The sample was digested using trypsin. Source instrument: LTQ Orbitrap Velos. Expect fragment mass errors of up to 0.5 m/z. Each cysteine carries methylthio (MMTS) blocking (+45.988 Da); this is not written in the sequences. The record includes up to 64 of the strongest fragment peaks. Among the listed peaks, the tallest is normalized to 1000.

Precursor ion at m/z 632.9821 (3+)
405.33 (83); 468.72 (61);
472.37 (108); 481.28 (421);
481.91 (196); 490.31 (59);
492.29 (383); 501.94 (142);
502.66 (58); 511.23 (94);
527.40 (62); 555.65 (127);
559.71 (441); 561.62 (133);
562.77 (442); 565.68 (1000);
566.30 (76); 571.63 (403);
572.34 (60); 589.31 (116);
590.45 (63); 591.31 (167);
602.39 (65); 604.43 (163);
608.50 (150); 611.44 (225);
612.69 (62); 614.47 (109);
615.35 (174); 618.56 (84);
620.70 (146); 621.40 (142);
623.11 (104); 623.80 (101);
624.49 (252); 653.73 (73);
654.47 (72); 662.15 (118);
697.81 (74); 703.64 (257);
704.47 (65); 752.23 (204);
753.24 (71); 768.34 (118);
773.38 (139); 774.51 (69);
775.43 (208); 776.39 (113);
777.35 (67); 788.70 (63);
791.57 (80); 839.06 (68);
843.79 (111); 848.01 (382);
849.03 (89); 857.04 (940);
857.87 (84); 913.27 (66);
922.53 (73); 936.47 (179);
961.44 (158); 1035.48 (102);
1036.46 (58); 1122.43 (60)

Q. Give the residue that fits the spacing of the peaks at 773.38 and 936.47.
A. The peaks are 163.09 apart, matching tyrosine (Y) with residue mass 163.06.

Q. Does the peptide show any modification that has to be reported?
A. No, nothing to report.

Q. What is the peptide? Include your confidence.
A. AIPGSTVFYPSDAVSTER (confident, 99%)

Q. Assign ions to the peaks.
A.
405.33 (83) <y3>; 468.72 (61) <b9++>;
472.37 (108) <y9-H2O++>; 481.28 (421) <y9++>;
481.91 (196) <n/a>; 490.31 (59) <n/a>;
492.29 (383) <y4>; 501.94 (142) <n/a>;
502.66 (58) <n/a>; 511.23 (94) <n/a>;
527.40 (62) <b6>; 555.65 (127) <n/a>;
559.71 (441) <n/a>; 561.62 (133) <n/a>;
562.77 (442) <y10++>; 565.68 (1000) <n/a>;
566.30 (76) <n/a>; 571.63 (403) <n/a>;
572.34 (60) <n/a>; 589.31 (116) <n/a>;
590.45 (63) <n/a>; 591.31 (167) <y5>;
602.39 (65) <n/a>; 604.43 (163) <n/a>;
608.50 (150) <n/a>; 611.44 (225) <n/a>;
612.69 (62) <n/a>; 614.47 (109) <n/a>;
615.35 (174) <n/a>; 618.56 (84) <b12++>;
620.70 (146) <n/a>; 621.40 (142) <n/a>;
623.11 (104) <n/a>; 623.80 (101) <n/a>;
624.49 (252) <n/a>; 653.73 (73) <b13++>;
654.47 (72) <n/a>; 662.15 (118) <n/a>;
697.81 (74) <n/a>; 703.64 (257) <b14++>;
704.47 (65) <n/a>; 752.23 (204) <n/a>;
753.24 (71) <n/a>; 768.34 (118) <n/a>;
773.38 (139) <b8>; 774.51 (69) <b8 iso1>;
775.43 (208) <n/a>; 776.39 (113) <n/a>;
777.35 (67) <n/a>; 788.70 (63) <n/a>;
791.57 (80) <n/a>; 839.06 (68) <n/a>;
843.79 (111) <n/a>; 848.01 (382) <y16-H2O++>;
849.03 (89) <n/a>; 857.04 (940) <y16++>;
857.87 (84) <n/a>; 913.27 (66) <n/a>;
922.53 (73) <n/a>; 936.47 (179) <b9>;
961.44 (158) <y9>; 1035.48 (102) <n/a>;
1036.46 (58) <n/a>; 1122.43 (60) <n/a>